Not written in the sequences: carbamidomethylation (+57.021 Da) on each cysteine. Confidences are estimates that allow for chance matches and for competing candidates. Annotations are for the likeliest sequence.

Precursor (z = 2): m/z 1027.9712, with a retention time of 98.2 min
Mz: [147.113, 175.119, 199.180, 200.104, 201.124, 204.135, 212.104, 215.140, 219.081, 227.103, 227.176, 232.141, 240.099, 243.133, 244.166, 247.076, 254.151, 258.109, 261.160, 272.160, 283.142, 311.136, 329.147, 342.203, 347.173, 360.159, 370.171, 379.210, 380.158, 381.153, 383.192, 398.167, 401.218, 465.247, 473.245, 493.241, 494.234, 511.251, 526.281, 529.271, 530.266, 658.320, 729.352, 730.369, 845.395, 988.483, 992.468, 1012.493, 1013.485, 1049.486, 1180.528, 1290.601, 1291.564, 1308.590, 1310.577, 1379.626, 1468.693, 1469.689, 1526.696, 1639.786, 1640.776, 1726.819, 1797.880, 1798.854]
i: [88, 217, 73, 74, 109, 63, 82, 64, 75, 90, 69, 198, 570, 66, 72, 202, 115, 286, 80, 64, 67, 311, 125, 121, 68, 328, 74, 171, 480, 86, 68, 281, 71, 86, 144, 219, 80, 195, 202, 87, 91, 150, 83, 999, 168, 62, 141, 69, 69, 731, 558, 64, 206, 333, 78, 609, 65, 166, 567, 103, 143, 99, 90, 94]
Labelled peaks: 175.119 y1, 232.141 y2, 379.210 y3, 526.281 y4, 730.369 y6, 845.395 y7, 992.468 y8, 1049.486 y9, 1180.528 y10, 1308.590 y11, 1379.626 y12, 1526.696 y13, 1639.786 y14, 1726.819 y15, 258.109 b2, 329.147 b3, 1291.564 y11-NH3, 240.099 b2-H2O, 311.136 b3-H2O, 398.167 b4-H2O, 511.251 b5-H2O, 658.320 b6-H2O, 729.352 b7-H2O, 200.104 int(QA), 201.124 int(SL), 254.151 int(ASL-H2O), 261.160 int(LF), 272.160 int(ASL), 347.173 int(FAQ), 1640.776 y14 isotope
Match: EQASLFAQMGFDGFFFGR
Confidence: 99%
Molecular formula: C96H131N23O26S
Mass error: -3.8 ppm
Matched intensity: 68%
Cleavages seen: 15 of 17
Protein: Lysosomal alpha-mannosidase (MAN2B1, O00754)
Location: 203-220
Measured neutral mass: 2053.928 Da
Order taken from the database: E1-Q2, G13-F14

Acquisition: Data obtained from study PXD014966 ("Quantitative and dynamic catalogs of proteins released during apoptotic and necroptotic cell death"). Taxonomy: Homo sapiens. The sample: time: 3 h; method: label-free. Digestion of the proteins employed trypsin. Fragmentation technique: HCD.